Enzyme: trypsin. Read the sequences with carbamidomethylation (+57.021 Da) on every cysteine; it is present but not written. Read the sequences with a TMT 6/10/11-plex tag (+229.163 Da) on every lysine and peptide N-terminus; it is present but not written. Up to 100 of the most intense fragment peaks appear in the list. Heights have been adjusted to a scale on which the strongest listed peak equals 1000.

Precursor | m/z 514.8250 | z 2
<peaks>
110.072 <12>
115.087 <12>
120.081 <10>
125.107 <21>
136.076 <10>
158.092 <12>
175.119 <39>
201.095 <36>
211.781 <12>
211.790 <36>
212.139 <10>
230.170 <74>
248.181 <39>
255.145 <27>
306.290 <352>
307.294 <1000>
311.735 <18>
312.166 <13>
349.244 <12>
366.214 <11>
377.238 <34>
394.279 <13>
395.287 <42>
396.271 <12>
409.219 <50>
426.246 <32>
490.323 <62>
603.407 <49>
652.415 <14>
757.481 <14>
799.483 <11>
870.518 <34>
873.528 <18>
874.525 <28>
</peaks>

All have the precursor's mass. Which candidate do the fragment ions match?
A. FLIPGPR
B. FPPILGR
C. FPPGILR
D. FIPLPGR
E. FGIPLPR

The answer is A. How many b and y ions does each candidate match? 7 for A, 3 for B, 3 for C, 4 for D and 4 for E.

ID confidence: 0.99
Annotated peaks:
imm F	120.08
y1-NH3+	158.09
y1+	175.12
intact tag	230.17
y2-NH3+	255.15
y3-NH3+	312.17
a1+	349.24
b1+	377.24
y4-NH3+	409.22
y4+	426.25
b2+	490.32
b3+	603.41
y6+	652.42
b5+	757.48